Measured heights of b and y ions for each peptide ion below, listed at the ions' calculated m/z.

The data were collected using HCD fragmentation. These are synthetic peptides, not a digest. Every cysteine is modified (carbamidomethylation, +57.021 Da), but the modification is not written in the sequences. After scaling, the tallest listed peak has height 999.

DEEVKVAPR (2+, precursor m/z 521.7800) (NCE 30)
Mz=175.119, abundance=100, id=y1
Mz=245.077, abundance=559, id=b2
Mz=272.172, abundance=150, id=y2
Mz=285.690, abundance=100, id=y5^2
Mz=335.224, abundance=170, id=y6^2
Mz=343.209, abundance=460, id=y3
Mz=374.119, abundance=909, id=b3
Mz=399.745, abundance=180, id=y7^2
Mz=442.277, abundance=819, id=y4
Mz=464.267, abundance=300, id=y8^2
Mz=473.188, abundance=170, id=b4
Mz=570.372, abundance=999, id=y5
Mz=601.283, abundance=10, id=b5
Mz=669.441, abundance=450, id=y6
Mz=700.351, abundance=100, id=b6
Mz=771.388, abundance=50, id=b7
Mz=798.483, abundance=210, id=y7

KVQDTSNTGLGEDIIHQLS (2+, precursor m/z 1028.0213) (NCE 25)
Mz=110.071, abundance=80, id=immonium H
Mz=228.171, abundance=30, id=b2
Mz=347.193, abundance=90, id=y3
Mz=356.229, abundance=70, id=b3
Mz=471.256, abundance=280, id=b4
Mz=484.251, abundance=529, id=y4
Mz=572.304, abundance=70, id=b5
Mz=597.336, abundance=120, id=y5
Mz=659.336, abundance=50, id=b6
Mz=673.315, abundance=40, id=b13^2
Mz=710.420, abundance=120, id=y6
Mz=729.857, abundance=30, id=b14^2
Mz=773.379, abundance=40, id=b7
Mz=825.446, abundance=80, id=y7
Mz=854.929, abundance=420, id=b16^2
Mz=874.427, abundance=90, id=b8
Mz=914.440, abundance=120, id=y17^2
Mz=918.958, abundance=839, id=b17^2
Mz=931.448, abundance=30, id=b9
Mz=954.489, abundance=20, id=y8
Mz=963.974, abundance=20, id=y18^2
Mz=975.500, abundance=999, id=b18^2
Mz=1011.511, abundance=200, id=y9
Mz=1044.532, abundance=160, id=b10
Mz=1101.553, abundance=20, id=b11
Mz=1124.595, abundance=30, id=y10
Mz=1181.616, abundance=120, id=y11
Mz=1230.596, abundance=40, id=b12
Mz=1282.664, abundance=40, id=y12
Mz=1345.623, abundance=70, id=b13
Mz=1396.707, abundance=30, id=y13
Mz=1458.707, abundance=40, id=b14
Mz=1483.739, abundance=30, id=y14
Mz=1571.791, abundance=60, id=b15
Mz=1584.786, abundance=30, id=y15

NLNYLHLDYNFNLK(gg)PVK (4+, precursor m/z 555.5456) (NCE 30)
Mz=147.113, abundance=300, id=y1
Mz=228.134, abundance=240, id=b2
Mz=246.181, abundance=80, id=y2
Mz=293.190, abundance=20, id=y4^2
Mz=342.177, abundance=20, id=b3
Mz=343.234, abundance=999, id=y3
Mz=349.732, abundance=60, id=y5^2
Mz=406.753, abundance=30, id=y6^2
Mz=480.287, abundance=50, id=y7^2
Mz=505.241, abundance=20, id=b4
Mz=534.619, abundance=20, id=y12^3
Mz=537.309, abundance=20, id=y8^2
Mz=572.314, abundance=20, id=y13^3
Mz=573.783, abundance=30, id=b9^2
Mz=585.372, abundance=599, id=y4
Mz=618.325, abundance=20, id=b5
Mz=618.840, abundance=20, id=y9^2
Mz=626.668, abundance=20, id=y14^3
Mz=630.804, abundance=40, id=b10^2
Mz=698.456, abundance=320, id=y5
Mz=704.338, abundance=50, id=b11^2
Mz=801.425, abundance=90, id=y12^2
Mz=812.499, abundance=270, id=y6
Mz=857.967, abundance=40, id=y13^2
Mz=868.468, abundance=20, id=b7
Mz=959.567, abundance=80, id=y7
Mz=983.495, abundance=30, id=b8
Mz=1146.558, abundance=60, id=b9
Mz=1260.601, abundance=60, id=b10
Mz=1407.669, abundance=30, id=b11

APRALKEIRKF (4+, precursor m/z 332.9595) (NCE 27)
Mz=166.086, abundance=20, id=y1
Mz=282.187, abundance=70, id=y4^2
Mz=325.198, abundance=30, id=b3
Mz=346.708, abundance=30, id=y5^2
Mz=383.732, abundance=20, id=b7^2
Mz=387.580, abundance=40, id=y9^3
Mz=396.235, abundance=10, id=b4
Mz=410.756, abundance=50, id=y6^2
Mz=419.931, abundance=999, id=y10^3
Mz=450.282, abundance=30, id=y3
Mz=509.319, abundance=20, id=b5
Mz=563.366, abundance=90, id=y4
Mz=692.409, abundance=120, id=y5
Mz=820.504, abundance=10, id=y6

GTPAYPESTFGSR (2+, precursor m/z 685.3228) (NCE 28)
Mz=159.076, abundance=10, id=b2
Mz=256.129, abundance=10, id=b3
Mz=327.166, abundance=100, id=b4
Mz=440.712, abundance=70, id=y8^2
Mz=466.241, abundance=10, id=y4
Mz=490.230, abundance=100, id=b5
Mz=522.243, abundance=130, id=y9^2
Mz=567.289, abundance=10, id=y5
Mz=606.288, abundance=460, id=y11^2
Mz=654.321, abundance=50, id=y6
Mz=783.363, abundance=30, id=y7
Mz=880.416, abundance=999, id=y8
Mz=1043.479, abundance=180, id=y9
Mz=1114.516, abundance=60, id=y10
Mz=1211.569, abundance=40, id=y11

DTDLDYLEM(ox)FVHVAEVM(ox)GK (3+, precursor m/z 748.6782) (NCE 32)
Mz=147.113, abundance=90, id=y1
Mz=204.134, abundance=250, id=y2
Mz=217.082, abundance=490, id=b2
Mz=332.109, abundance=999, id=b3
Mz=351.170, abundance=240, id=y3
Mz=443.726, abundance=80, id=y8^2
Mz=445.193, abundance=70, id=b4
Mz=450.238, abundance=100, id=y4
Mz=579.281, abundance=100, id=y5
Mz=640.312, abundance=250, id=y11^2
Mz=650.318, abundance=300, id=y6
Mz=704.834, abundance=410, id=y12^2
Mz=749.386, abundance=310, id=y7
Mz=761.376, abundance=519, id=y13^2
Mz=842.907, abundance=689, id=y14^2
Mz=886.445, abundance=450, id=y8
Mz=900.421, abundance=669, id=y15^2
Mz=956.963, abundance=200, id=y16^2
Mz=985.514, abundance=110, id=y9
Mz=1014.476, abundance=230, id=y17^2
Mz=1132.582, abundance=90, id=y10